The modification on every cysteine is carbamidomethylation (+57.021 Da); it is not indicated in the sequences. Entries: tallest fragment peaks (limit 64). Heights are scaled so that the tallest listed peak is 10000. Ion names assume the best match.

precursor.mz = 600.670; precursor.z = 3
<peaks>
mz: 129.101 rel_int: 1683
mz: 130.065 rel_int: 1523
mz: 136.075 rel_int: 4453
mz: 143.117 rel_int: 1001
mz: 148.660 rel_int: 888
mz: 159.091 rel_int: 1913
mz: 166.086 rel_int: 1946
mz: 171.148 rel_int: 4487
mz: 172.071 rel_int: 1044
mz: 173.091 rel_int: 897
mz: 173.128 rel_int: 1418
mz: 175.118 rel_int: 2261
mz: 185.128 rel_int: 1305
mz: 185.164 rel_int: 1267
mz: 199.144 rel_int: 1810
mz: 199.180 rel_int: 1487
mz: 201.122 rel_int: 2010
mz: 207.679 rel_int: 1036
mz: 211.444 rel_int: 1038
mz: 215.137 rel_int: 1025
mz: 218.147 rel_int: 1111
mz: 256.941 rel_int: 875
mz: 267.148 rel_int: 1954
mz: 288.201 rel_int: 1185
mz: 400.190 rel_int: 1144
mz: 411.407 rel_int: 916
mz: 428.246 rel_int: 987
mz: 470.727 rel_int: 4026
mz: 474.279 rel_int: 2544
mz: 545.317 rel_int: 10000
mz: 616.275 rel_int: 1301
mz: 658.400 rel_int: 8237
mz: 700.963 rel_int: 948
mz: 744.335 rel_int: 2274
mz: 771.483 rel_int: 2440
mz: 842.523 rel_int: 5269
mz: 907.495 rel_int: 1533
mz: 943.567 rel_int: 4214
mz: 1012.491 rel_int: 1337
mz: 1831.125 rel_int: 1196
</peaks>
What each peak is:
175.118: y1 +R
288.201: y2 +I
474.279: y3 +W
545.317: y4 +A
658.400: y5 +L
771.483: y6 +L
842.523: y7 +A
943.567: y8 +T
199.144: b2 +VV
616.275: b5 +CQE
744.335: b6 +Q
171.148: a2
173.091: int(TA)
185.128: int(AL)
215.137: int(LT)
159.091: immonium W
Peptide: VVCQEQLTALLAWIR
Match confidence: 90%
Formula: C81H134N22O22S | Backbone bonds with an ion: 11 of 14 | Organism: Homo sapiens | Precursor neutral mass: 1798.988 Da | Order not shown by the fragments: C3-E5

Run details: Derived from Homo sapiens. Cleaved with trypsin. Fragmentation by HCD.